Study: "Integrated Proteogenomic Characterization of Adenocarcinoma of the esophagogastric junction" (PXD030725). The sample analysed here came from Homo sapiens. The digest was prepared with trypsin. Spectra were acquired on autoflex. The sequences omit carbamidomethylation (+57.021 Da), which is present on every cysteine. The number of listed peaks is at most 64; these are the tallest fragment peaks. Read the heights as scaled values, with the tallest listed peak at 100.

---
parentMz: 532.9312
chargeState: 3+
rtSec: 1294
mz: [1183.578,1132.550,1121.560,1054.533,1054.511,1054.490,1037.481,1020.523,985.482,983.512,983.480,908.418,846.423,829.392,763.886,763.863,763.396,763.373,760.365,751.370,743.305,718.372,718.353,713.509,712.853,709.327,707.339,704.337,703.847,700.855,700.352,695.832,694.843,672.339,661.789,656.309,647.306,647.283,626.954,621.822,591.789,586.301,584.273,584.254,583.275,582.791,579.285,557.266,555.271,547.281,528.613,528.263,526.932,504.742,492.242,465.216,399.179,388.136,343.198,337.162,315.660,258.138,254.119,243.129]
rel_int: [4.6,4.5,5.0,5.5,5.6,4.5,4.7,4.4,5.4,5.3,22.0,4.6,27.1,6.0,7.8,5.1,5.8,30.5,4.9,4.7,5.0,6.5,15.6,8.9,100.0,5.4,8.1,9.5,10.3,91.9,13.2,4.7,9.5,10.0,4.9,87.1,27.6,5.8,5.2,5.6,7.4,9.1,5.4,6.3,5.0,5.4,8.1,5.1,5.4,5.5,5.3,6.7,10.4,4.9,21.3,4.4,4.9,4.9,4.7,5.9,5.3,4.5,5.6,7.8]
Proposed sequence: ATLEQAHQALEEEK
How sure: 0.99
Modified residues: none
Molecular formula: C67H109N19O26
Mass error: -4.6 ppm
Cleavages seen: 8 of 13
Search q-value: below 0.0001
Taxon: Homo sapiens
Order not fixed by the main ion series: A9-K14
Assigned peaks: 337.162 is internal QAH, 388.136 is internal EEE, 465.216 is internal QAHQ, 492.242 is y8^2, 526.932 is precursor-H2O^3, 583.275 is y10-NH3^2, 591.789 is y10^2, 647.306 is y11-H2O^2, 656.309 is y11^2, 700.352 is y6-H2O, 703.847 is y12-H2O^2, 704.337 is y12-NH3^2, 712.853 is y12^2, 718.353 is y6, 751.370 is b7, 763.373 is y13^2, 829.392 is y7-NH3, 846.423 is y7, 983.480 is y8, 1037.481 is y9-NH3, 1054.511 is y9